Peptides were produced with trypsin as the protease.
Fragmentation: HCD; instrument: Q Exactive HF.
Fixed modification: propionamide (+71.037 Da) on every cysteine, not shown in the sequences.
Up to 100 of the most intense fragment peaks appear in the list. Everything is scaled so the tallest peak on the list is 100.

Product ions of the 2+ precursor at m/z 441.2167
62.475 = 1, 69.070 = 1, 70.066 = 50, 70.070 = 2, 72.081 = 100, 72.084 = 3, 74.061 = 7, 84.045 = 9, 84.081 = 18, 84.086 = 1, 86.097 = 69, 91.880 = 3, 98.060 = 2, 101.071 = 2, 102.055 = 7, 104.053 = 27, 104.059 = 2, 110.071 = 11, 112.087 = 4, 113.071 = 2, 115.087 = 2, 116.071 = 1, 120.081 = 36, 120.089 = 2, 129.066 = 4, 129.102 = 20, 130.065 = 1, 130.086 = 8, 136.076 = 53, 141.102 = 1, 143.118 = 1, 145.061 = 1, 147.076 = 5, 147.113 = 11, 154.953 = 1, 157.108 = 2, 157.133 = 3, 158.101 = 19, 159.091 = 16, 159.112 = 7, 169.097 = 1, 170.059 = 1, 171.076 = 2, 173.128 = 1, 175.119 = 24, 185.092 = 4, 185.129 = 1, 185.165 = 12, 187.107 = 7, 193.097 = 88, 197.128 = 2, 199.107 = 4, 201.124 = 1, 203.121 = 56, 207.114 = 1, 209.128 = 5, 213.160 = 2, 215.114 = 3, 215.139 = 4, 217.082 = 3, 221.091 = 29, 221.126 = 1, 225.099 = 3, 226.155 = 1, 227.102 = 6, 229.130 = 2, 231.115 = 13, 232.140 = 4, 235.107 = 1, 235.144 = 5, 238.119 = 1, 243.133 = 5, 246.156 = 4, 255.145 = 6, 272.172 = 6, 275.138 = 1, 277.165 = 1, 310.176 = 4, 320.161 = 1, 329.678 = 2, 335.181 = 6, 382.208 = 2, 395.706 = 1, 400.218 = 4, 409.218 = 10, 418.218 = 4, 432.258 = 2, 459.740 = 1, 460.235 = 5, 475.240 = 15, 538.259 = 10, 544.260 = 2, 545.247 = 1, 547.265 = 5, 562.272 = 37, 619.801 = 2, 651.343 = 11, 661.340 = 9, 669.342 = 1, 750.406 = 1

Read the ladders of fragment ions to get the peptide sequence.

The precursor has m/z 441.2167 and charge 2+, which gives a neutral mass of 880.419 Da.

We read the y series from the C-terminus, starting from water plus a proton (19.018):
y1 175.119: +156.101 = R
y2 232.140: +57.021 = G
y3 418.218: +186.078 = W
y4 475.240: +57.022 = G
y5 562.272: +87.032 = S
y6 661.340: +99.068 = V
Delta (MH+ - last y): 220.09 = maybe G + Y; order not shown

The b-ion series, read from the N-terminus, with a start of 1.007 (one proton):
b2 221.091: +220.084 = maybe G + Y; order not shown
b3 320.161: +99.070 = V

Sequence with mass gaps: (220.084 Da)VSGWGR.

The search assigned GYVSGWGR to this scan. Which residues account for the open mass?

- GY: calculated 220.085, observed 220.084
Its calculated mass is 880.419 Da, and the precursor gives 880.419.

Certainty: 0.99
Peak labels: [(72.081, "imm. V"), (112.087, "imm. R-NH3"), (136.076, "imm. Y"), (145.061, "internal-SG"), (157.108, "y1-H2O"), (159.091, "imm. W"), (159.112, "internal-VS-CO"), (169.097, "internal-VS-H2O"), (175.119, "y1"), (187.107, "internal-VS"), (193.097, "a2"), (215.114, "y2-NH3"), (221.091, "b2"), (232.140, "y2"), (320.161, "b3"), (418.218, "y3"), (475.240, "y4"), (544.260, "y5-H2O"), (545.247, "y5-NH3"), (562.272, "y5"), (661.340, "y6")]